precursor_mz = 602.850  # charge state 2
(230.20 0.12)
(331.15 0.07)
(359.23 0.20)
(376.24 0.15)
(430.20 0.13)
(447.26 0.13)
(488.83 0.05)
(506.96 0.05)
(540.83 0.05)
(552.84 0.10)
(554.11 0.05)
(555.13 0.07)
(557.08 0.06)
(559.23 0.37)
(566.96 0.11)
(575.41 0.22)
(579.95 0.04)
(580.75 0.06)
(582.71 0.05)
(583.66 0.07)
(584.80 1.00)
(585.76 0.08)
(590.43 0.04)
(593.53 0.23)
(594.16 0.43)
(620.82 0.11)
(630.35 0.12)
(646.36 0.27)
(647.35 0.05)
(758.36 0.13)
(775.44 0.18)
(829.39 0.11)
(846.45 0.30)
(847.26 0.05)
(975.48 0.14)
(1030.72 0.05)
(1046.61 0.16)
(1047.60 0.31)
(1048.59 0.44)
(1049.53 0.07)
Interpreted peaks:
376.24  y1 +K(+229.16)
447.26  y2 +A
575.41  y3 +Q
646.36  y4 +A
775.44  y5 +E
846.45  y6 +A
430.20  b2 +(+229.16)-EA
559.23  b3 +E
630.35  b4 +A
758.36  b5 +Q
829.39  b6 +A
331.15  a1
359.23  b1 or y1-17
594.16  prec-18^2
647.35  y4 M+1
847.26  y6 M+1
ID: (+229.16)-EAEAQAK(+229.16)
Probability: 0.99
Next best: none close
Modified residues: a TMT 6/10/11-plex tag on the N-terminus and a TMT 6/10/11-plex tag on K7
Monoisotopic mass: 1203.6865 Da
Bonds covered: 6 of 6
Measured neutral mass: 1203.685 Da

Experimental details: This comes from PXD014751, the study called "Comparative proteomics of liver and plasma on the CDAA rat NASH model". The sample analysed here came from Rattus norvegicus. Experimental condition: strain: Han Wistar (RjHan:WI); time: 12 weeks on diet; diet: CDAA and CSAA animals mixed in one TMT plex. The sample was digested using trypsin. Instrument: Orbitrap Fusion Lumos; fragmentation: CID. Fragment masses are of low resolution, good to about 0.5 m/z.